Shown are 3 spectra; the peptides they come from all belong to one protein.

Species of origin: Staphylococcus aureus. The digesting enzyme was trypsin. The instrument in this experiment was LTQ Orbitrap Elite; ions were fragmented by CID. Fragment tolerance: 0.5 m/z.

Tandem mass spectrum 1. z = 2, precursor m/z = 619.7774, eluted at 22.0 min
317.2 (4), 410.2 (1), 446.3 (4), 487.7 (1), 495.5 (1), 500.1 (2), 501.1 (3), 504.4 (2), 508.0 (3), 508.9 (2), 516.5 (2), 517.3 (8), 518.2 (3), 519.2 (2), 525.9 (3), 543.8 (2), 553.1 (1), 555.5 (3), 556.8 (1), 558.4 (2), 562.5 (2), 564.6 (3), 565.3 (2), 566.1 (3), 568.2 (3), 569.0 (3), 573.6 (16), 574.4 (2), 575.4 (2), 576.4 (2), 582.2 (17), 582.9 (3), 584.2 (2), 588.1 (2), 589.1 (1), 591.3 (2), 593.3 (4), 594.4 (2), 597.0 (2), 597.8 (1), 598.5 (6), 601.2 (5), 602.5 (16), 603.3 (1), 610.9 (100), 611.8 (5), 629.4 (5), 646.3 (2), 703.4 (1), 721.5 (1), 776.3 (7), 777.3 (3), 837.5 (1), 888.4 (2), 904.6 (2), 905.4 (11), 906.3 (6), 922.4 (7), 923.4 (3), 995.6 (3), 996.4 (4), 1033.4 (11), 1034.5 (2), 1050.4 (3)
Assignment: QNC(+57.02)DQFEKLG [99%]
Ions assigned:
ion	m/z
y3	317.2
y4	446.3
b4-NH3	501.1
b4	518.2
b9²⁺	582.2
y5	593.3
y5 13C	594.4
prec-H2O²⁺	610.9
b6-NH3	776.3
b6-NH3 13C	777.3
b7-NH3	905.4
b7-NH3 13C	906.3
b7	922.4
b7 13C	923.4
y8	996.4
b8-NH3	1033.4
b8-NH3 13C	1034.5
b8	1050.4

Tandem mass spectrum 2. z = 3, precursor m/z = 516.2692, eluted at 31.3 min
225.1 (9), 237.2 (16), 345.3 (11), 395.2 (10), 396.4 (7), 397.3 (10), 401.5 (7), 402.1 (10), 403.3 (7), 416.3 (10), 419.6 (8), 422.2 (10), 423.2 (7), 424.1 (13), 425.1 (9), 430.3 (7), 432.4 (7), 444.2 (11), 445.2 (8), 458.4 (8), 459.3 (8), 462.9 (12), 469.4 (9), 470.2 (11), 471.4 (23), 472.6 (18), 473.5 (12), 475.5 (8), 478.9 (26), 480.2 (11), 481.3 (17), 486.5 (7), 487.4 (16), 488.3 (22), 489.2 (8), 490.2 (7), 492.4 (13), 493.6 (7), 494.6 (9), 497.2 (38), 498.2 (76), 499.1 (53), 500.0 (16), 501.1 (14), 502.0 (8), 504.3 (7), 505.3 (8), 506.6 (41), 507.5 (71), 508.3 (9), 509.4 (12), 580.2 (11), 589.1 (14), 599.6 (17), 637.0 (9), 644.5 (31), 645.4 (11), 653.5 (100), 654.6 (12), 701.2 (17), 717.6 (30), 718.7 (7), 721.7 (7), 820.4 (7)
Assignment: LKEC(+57.02)C(+71.04)DKPLLEK [85%]
Ions assigned:
ion	m/z
b2-NH3	225.1
y9²⁺	589.1
y5	599.6
y10²⁺	653.5
b11²⁺	701.2
y11²⁺	717.6
b6	820.4

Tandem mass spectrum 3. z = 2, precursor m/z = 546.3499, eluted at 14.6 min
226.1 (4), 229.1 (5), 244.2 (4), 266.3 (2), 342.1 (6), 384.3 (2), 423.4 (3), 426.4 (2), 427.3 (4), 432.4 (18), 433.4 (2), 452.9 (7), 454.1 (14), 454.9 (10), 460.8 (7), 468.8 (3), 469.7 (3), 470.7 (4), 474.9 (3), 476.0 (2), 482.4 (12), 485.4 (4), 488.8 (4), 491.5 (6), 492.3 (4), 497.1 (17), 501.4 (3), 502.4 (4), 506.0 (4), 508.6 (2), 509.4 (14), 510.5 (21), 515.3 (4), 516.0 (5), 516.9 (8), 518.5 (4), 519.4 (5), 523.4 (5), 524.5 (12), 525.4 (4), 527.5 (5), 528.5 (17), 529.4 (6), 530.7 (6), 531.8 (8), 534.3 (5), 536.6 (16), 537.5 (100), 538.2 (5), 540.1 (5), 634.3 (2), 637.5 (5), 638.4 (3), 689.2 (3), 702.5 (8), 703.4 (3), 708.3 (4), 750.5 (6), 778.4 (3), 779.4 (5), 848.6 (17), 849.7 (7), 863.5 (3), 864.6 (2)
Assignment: VELLKHKPK [99%]
Ions assigned:
ion	m/z
y2-H2O	226.1
b2	229.1
y2	244.2
b3	342.1
y7²⁺	432.4
y8²⁺	497.1
y4	509.4
prec-H2O²⁺	537.5
y5	637.5
b6-H2O	702.5
y6	750.5
b7	848.6
b7 13C	849.7
y7	863.5
y7 13C	864.6

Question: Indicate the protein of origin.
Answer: Albumin (ALB, P02769, Bos taurus).

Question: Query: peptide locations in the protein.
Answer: LKECCDKPLLEK (298-309), QNCDQFEKLG (413-422), VELLKHKPK (553-561).

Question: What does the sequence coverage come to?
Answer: The peptides cover 31 of the 607 residues, i.e. 5%.